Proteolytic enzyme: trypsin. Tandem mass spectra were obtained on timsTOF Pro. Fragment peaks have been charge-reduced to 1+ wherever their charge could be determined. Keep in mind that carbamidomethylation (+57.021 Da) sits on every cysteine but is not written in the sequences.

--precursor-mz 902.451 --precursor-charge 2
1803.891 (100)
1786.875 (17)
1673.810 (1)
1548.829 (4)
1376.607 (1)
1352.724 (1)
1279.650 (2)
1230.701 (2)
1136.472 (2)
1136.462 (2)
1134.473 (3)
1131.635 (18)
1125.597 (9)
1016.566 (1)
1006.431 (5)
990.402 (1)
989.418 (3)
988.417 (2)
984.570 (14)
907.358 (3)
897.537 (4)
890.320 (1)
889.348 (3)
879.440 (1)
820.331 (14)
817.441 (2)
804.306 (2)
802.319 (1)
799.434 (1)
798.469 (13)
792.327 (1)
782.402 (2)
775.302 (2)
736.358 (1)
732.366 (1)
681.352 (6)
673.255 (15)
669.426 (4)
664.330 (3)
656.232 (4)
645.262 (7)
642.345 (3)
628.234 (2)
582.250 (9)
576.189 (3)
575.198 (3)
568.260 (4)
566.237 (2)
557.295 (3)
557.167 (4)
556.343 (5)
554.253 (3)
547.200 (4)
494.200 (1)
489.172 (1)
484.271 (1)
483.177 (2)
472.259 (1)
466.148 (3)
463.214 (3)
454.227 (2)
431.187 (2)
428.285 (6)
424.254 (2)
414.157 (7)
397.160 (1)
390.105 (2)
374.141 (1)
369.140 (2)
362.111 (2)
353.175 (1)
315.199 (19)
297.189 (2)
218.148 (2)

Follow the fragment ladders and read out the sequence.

Precursor neutral mass is 1802.887 Da (m/z 902.451, charge state 2+).

Reading from the C-terminal end, the y series starts at water plus a proton (19.018):
y2 218.148: +199.130 = tentatively A + K, order unknown
y3 315.199: +97.051 = P
y4 428.285: +113.086 = L/I
y5 556.343: +128.058 = Q
y6 669.426: +113.083 = L/I
y7 798.469: +129.043 = E
y8 897.537: +99.068 = V
y9 984.570: +87.033 = S
y10 1131.635: +147.065 = F
y11 1230.701: +99.066 = V
Remaining mass between the last y ion and MH+: 573.19 = residues not identified by this step

b ladder as read from the N-terminus, with a proton (1.007) as the base:
b 414.157: +413.150 = residues not identified by this step
b 673.255: +259.098 = tentatively C(+57.02) + V, or M + Q, order unknown
b 820.331: +147.076 = F
b 907.358: +87.027 = S
b 1006.431: +99.073 = V
b 1376.607: +370.176 = residues not identified by this step

Joining the ladders at b 414.157 and y 1230.701: 160.04 = C(+57.02)

Sequence with mass gaps: [gap 413.150]CVFSVELQLP[gap 199.130]. Leu and Ile weigh the same, so both are written L.

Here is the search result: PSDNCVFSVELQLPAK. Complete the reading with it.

413.150 = PSDN (calculated 413.155)
199.130 = AK (calculated 199.132)
Its calculated mass is 1802.887 Da, and the precursor gives 1802.887.

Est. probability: 99%
Peak annotations: {"y(2)": 218.148, "y(3)-H2O": 297.189, "y(3)": 315.199, "int DNC": 390.105, "b(4)": 414.157, "y(4)": 428.285, "int FSVE": 463.214, "y(9)-NH3++": 484.271, "int DNCV": 489.172, "y(5)": 556.343, "b(5)-NH3": 557.167, "a(6)": 645.262, "b(6)-NH3": 656.232, "y(6)": 669.426, "b(6)": 673.255, "a(7)": 792.327, "y(7)": 798.469, "b(7)-H2O": 802.319, "b(7)": 820.331, "b(8)-H2O": 889.348, "y(8)": 897.537, "b(8)": 907.358, "y(9)": 984.570, "b(9)-H2O": 988.417, "b(9)": 1006.431, "y(10)": 1131.635, "y(11)": 1230.701, "b(12)": 1376.607, "prec": 1803.891}